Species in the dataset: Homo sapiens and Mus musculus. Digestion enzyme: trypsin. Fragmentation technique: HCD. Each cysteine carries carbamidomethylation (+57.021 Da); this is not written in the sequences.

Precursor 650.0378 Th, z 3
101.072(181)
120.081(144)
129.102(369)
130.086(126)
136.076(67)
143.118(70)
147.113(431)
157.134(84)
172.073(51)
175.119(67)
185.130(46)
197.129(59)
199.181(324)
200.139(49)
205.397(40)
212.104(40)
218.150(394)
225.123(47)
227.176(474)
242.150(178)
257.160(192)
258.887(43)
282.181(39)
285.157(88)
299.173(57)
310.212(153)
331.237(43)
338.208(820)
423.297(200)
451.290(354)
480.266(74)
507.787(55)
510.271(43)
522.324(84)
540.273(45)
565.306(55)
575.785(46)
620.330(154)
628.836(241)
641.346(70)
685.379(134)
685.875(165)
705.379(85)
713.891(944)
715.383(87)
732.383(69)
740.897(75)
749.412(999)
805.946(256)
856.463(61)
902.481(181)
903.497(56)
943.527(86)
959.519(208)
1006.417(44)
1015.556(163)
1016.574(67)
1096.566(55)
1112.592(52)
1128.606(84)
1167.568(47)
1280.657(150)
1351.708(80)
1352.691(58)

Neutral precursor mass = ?
Multiplying (m/z − 1.00728) by 3 gives a neutral mass of 1947.092 Da.

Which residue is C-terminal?
Lysine, symbol K.

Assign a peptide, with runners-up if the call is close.
1) (pyro)-QLLLAGLQNAGRSPTNLAK [high, 99%]

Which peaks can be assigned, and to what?
mz,ion
147.11,y1
218.15,y2
331.24,y3
943.53,y9
507.79,y10^2+
1128.61,y11
628.84,y12^2+
685.38,y13^2+
713.89,y14^2+
749.41,y15^2+
805.95,y16^2+
225.12,b2
338.21,b3
451.29,b4
522.32,b5
129.10,y1-H2O
130.09,y1-NH3
200.14,y2-H2O
620.33,y12-NH3^2+
705.38,y14-NH3^2+
740.90,y15-NH3^2+
197.13,a2
310.21,a3
423.30,a4
157.13,int LA-CO
185.13,int LA
199.18,int LL-CO
227.18,int LL
242.15,int LQ
299.17,int GLQ
101.07,Q immonium
685.88,y13^2+ 13C